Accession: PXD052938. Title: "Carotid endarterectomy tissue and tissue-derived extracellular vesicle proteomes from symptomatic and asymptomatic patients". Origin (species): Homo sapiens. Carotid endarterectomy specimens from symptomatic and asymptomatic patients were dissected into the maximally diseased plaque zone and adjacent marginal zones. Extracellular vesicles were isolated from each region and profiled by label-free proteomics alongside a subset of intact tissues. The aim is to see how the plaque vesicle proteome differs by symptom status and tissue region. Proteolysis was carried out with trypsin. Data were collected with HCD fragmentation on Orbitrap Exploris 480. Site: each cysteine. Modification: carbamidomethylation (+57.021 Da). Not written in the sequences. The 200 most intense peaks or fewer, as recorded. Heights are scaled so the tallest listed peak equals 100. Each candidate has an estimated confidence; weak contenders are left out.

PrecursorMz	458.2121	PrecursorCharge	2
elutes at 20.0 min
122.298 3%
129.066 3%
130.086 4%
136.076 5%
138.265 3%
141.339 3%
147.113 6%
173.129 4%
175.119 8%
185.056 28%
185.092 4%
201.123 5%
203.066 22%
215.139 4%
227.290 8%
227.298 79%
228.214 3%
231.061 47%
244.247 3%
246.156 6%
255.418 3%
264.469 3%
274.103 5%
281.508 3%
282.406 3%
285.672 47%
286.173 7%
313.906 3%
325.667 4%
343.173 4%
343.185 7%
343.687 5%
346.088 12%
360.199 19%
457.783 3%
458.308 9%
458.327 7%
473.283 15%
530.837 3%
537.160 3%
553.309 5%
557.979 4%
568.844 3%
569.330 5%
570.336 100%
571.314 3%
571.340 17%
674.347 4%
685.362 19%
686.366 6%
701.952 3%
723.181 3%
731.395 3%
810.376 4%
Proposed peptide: DDDPLNAR (secure, 99%)
PTMs: none
Formula: C36H58N12O16
Calculated monoisotopic mass: 914.4094 Da
Share of listed intensity explained: 59%
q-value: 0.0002
From protein: Collagen alpha-2(VI) chain (COL6A2, P12110)
Residues: 869-876
Organism: Homo sapiens
Residues whose order the peaks leave open: none
Assignments: y5 = 570.336, y5++ = 285.672, b2 = 231.061, a2 = 203.066, y6 = 685.362, y3 = 360.199, y5 iso1 = 571.340, y4 = 473.283, b3 = 346.088, y1 = 175.119, y6++ = 343.185, y5++ iso1 = 286.173, y2 = 246.156, y6 iso1 = 686.366, y6++ iso1 = 343.687, y5-NH3 = 553.309, y3-NH3 = 343.173